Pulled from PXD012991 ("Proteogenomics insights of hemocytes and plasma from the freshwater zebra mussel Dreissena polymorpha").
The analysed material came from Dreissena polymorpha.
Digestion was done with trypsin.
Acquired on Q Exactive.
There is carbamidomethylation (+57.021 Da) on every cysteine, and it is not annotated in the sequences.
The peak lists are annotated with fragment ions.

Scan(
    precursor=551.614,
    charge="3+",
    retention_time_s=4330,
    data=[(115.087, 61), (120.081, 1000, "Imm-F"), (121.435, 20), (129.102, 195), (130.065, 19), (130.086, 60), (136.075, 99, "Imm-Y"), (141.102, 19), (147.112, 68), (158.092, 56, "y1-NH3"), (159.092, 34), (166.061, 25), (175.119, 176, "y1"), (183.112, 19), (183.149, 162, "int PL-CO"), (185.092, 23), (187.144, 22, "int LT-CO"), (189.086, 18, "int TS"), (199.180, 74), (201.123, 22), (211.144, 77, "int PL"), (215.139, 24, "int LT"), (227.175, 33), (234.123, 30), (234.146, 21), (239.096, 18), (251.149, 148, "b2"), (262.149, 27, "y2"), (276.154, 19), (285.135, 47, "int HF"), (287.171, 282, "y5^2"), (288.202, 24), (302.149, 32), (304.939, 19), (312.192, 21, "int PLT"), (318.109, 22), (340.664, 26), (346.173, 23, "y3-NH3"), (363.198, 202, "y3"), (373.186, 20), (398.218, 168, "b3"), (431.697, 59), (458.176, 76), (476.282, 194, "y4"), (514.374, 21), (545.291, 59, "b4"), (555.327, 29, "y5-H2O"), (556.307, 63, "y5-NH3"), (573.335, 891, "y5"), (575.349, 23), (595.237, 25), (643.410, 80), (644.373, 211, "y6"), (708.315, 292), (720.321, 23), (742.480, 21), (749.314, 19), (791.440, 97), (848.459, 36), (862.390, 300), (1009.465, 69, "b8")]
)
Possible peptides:
* LHFFM[Oxidation]PGYAPLTSR: 98%
PTMs: oxidation on M5
Monoisotopic mass: 1651.8181 Da
Explained intensity: 67%
Taxon: Dreissena polymorpha
Observed mass: 1651.820 Da